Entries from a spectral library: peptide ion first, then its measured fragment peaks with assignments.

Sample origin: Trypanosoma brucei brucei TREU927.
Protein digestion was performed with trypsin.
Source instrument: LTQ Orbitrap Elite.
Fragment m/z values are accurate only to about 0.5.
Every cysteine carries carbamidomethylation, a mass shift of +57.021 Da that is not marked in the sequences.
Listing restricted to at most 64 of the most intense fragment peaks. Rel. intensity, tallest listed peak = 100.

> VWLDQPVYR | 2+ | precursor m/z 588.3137
187.03	9	?
255.18	11	?
258.21	20	a2
272.16	15	?
276.17	7	?
286.12	60	b2
287.16	8	?
294.17	9	?
295.25	4	?
324.18	6	?
338.25	5	y2
399.22	15	b3
403.31	6	?
441.29	13	?
450.30	4	?
459.33	7	?
462.84	7	?
501.39	5	?
514.31	9	b4
524.12	5	?
530.42	4	?
534.31	42	y4
535.34	6	y4 13C
538.91	25	y8(2+)
540.26	3	?
547.52	6	?
550.52	4	?
551.38	13	?
552.40	4	?
553.33	6	?
557.28	25	?
558.42	5	?
562.85	4	?
566.15	6	?
567.31	4	?
569.36	34	?
570.32	27	?
571.28	7	?
572.16	5	?
574.61	4	?
578.33	10	?
579.25	10	prec-H2O(2+)
614.26	5	?
621.69	6	?
624.55	5	?
642.35	11	b5
643.51	5	b5 13C
646.96	4	?
659.01	4	?
662.42	18	y5
663.47	6	y5 13C
734.48	3	?
769.57	5	?
777.43	54	y6
778.38	11	y6 13C
795.49	3	?
820.46	7	b7-H2O
831.00	3	?
890.52	100	y7
891.55	31	y7 13C
928.71	3	?
929.59	4	?
930.58	4	?
1001.63	4	b8
Match probability: 99%

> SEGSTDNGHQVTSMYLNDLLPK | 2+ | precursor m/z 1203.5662
470.28	25	y4
699.47	16	y6
812.67	22	y7
854.11	16	?
867.36	16	b9-H2O
868.51	16	?
885.40	39	b9
886.41	17	b9 13C
896.41	14	?
915.79	17	y16(2+)
927.97	16	?
951.30	15	?
969.75	18	?
975.57	48	y8
976.65	22	y8 13C
977.60	19	?
996.45	15	b10-NH3
1007.58	15	?
1013.50	51	b10
1014.42	35	b10 13C
1016.74	24	?
1025.70	16	b19(2+)
1065.32	14	?
1067.49	17	?
1073.11	16	?
1074.21	18	?
1086.79	15	y20-H2O(2+)
1087.53	19	?
1095.87	100	y20(2+)
1096.73	46	?
1106.71	14	y9
1112.50	86	b11
1113.53	47	b11 13C
1173.24	43	?
1176.82	15	?
1177.73	36	?
1178.66	27	?
1185.77	44	?
1186.76	39	?
1187.80	20	?
1193.75	21	y10
1294.73	86	y11
1295.70	45	y11 13C
1296.81	32	?
1300.63	16	b13
1393.82	47	y12
1395.00	38	y12 13C
1395.84	19	?
1414.75	15	?
1431.62	30	b14
1432.71	30	b14 13C
1504.90	17	y13-NH3
1507.00	14	?
1521.93	38	y13
1522.87	39	y13 13C
1523.92	22	?
1594.78	20	b15
1688.78	23	?
1707.81	21	b16
1708.79	17	b16 13C
1831.05	15	?
1936.85	27	b18
1937.82	19	b18 13C
1938.86	26	?
Match probability: 99%